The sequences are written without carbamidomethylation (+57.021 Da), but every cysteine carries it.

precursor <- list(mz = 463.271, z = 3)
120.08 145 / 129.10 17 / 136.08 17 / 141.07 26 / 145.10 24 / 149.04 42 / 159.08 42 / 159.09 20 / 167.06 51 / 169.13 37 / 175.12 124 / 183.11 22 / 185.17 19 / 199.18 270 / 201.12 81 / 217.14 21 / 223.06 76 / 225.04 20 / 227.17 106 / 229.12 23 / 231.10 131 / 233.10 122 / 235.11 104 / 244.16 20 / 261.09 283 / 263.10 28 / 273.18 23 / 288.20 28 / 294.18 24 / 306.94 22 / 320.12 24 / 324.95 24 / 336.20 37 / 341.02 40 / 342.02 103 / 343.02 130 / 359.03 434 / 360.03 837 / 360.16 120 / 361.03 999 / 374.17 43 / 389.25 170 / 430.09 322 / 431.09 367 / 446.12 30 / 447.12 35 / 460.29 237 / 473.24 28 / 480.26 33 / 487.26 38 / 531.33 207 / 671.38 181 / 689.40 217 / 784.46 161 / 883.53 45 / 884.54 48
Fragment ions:
y1 175.12
a2 199.18
b2 227.17
y2 288.20
y7-H2O++ 336.20
int(MEV) 360.16
int(LME) 374.17
y3 389.25
y4 460.29
int(LMEV) 473.24
b4 487.26
y5 531.33
y7-H2O 671.38
y7 689.40
y8-H2O 784.46
y9-H2O 883.53
y9-H2O isotope 884.54
Proposed sequence: LLMEVLGTAATLR 99%
Modified residues: none; Monoisotopic mass: 1386.7905 Da; Bond coverage: 8 of 12; Species: Mycobacterium tuberculosis; Measured neutral mass: 1386.791 Da; Residues whose order the peaks leave open: M3-E4, V5-L6, G7-T8

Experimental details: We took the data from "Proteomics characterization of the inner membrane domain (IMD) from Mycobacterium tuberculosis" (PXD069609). Organism of origin: Mycobacterium tuberculosis TBR27. Membrane fractions pelleted, SDS-PAGE short run, in-gel trypsin digestion; nanoLC on C18 column, 150 min gradient, Q Exactive DDA, HCD. The sample: material: inner membrane domain fraction; medium: Middlebrook 7H9 with OADC. Digestion of the proteins employed trypsin. The instrument used was Q Exactive.